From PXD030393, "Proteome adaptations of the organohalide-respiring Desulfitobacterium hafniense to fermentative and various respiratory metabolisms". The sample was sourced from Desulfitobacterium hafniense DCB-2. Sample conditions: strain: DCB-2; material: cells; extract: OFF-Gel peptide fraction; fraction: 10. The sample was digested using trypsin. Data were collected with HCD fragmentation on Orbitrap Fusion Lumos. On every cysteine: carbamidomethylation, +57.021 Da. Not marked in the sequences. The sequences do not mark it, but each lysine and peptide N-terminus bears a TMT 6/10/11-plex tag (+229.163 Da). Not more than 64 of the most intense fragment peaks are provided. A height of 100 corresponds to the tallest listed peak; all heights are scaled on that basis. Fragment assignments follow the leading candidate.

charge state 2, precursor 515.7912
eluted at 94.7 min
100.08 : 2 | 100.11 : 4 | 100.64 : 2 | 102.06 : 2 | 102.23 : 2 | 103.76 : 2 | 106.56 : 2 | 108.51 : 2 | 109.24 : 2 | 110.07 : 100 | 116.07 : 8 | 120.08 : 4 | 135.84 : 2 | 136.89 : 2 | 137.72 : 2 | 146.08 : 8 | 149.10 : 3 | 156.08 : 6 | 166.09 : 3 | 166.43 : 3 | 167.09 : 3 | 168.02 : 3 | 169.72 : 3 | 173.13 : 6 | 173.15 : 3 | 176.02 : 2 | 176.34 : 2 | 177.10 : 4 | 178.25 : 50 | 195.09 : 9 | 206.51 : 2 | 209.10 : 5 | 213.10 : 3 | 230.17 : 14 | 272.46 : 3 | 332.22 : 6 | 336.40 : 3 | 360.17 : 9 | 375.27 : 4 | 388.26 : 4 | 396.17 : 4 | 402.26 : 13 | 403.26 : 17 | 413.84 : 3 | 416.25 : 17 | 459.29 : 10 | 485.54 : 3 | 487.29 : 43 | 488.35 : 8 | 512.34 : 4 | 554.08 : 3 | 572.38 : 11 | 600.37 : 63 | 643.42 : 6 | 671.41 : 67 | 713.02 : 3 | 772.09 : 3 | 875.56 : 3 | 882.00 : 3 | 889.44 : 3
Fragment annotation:
166.09 y1 +F
360.17 y3 +HG
416.25 b1 +W
487.29 b2 +A
600.37 b3 +L
671.41 b4 +A
388.26 a1
459.29 a2
572.38 a3
643.42 a4
167.09 internal HG-CO
195.09 internal HG
209.10 internal AH
110.07 Imm-H
120.08 Imm-F
230.17 tag ion
Ranked matches:
- WALAHGF (65%)